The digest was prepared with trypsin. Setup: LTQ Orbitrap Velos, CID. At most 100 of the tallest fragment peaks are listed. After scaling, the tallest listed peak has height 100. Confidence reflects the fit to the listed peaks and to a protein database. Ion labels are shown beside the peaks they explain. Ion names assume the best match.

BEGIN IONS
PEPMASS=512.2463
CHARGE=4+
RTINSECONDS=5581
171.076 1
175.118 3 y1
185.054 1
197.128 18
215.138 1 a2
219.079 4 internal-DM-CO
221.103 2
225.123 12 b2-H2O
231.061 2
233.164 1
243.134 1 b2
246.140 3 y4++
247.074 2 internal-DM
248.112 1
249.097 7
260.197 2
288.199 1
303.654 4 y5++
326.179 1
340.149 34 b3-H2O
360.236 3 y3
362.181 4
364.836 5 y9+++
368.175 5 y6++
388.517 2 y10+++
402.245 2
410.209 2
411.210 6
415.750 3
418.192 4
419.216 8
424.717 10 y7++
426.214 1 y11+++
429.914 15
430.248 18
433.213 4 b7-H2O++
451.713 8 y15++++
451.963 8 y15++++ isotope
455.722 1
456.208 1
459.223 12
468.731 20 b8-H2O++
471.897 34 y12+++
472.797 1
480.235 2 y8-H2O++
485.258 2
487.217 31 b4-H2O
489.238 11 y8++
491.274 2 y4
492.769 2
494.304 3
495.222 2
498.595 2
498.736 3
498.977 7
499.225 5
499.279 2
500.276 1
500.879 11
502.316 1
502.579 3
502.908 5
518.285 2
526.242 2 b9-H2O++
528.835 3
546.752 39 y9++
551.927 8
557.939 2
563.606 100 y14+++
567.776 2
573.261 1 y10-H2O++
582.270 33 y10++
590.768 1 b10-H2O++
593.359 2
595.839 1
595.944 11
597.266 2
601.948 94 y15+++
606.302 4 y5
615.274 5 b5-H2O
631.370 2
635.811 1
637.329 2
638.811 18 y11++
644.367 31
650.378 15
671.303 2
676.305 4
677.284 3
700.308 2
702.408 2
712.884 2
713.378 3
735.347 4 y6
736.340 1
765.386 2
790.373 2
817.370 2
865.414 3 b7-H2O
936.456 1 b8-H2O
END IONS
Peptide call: EIDFQHIADELEDMGKR
How sure: confident, 99%
Theoretical neutral mass: 2044.9524 Da | Intensity explained: 65% | Measured neutral mass: 2044.956 Da | Residues the ladder does not order: E1-I2, F4-Q5, G15-K16